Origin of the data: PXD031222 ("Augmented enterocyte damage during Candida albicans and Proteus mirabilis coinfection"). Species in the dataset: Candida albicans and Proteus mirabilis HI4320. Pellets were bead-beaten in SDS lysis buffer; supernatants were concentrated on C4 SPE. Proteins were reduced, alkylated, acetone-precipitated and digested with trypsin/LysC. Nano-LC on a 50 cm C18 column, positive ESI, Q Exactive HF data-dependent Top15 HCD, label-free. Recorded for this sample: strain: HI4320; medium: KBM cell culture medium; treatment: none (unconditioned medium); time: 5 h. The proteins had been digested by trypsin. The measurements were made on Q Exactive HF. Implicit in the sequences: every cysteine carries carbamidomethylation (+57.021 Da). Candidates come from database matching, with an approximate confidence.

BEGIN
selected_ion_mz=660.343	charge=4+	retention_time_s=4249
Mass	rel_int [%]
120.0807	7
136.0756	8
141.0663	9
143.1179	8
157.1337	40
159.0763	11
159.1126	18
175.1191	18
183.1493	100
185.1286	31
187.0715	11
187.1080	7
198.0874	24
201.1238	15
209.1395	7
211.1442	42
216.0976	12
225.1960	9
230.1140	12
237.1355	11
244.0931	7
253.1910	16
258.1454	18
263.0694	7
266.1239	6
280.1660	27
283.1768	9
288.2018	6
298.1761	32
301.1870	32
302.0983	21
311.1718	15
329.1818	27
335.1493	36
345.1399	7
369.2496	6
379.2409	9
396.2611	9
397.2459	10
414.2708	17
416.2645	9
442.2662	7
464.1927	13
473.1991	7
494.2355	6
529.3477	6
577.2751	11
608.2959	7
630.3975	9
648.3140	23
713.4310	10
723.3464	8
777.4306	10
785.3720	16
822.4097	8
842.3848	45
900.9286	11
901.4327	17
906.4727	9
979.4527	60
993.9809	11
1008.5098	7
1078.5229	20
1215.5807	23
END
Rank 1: IASGLPLSVTQDQIHVHGHAIECR
How sure: 99%
Could also be: none
Chemical formula: C113H184N36O35S
Calculated monoisotopic mass: 2637.3446 Da
Explained intensity: 55%
Source protein: Biotin carboxylase (accC, B4EX26)
Protein positions: 315-338
Protein's organism: Proteus mirabilis
Neutral mass: 2637.343 Da
Fragment annotation: {"a2": 157.13, "y1": 175.12, "b2": 185.13, "internal ASG-H2O": 198.09, "internal ASG": 216.10, "internal SGL": 258.15, "internal GHA": 266.12, "internal PLS-H2O": 280.17, "internal PLS": 298.18, "a4": 301.19, "b4-H2O": 311.17, "b4": 329.18, "y2": 335.15, "internal TQD": 345.14, "internal PLSV": 397.25, "a5": 414.27, "b5": 442.27, "y3": 464.19, "internal TQDQ": 473.20, "internal DQIH": 494.24, "y4": 577.28, "y10 2+": 608.30, "y5": 648.31, "y6": 785.37, "y15 2+": 900.93, "y15 2+ 13C": 901.43, "y8": 979.45, "y17 2+": 993.98, "y9": 1078.52, "y10": 1215.58}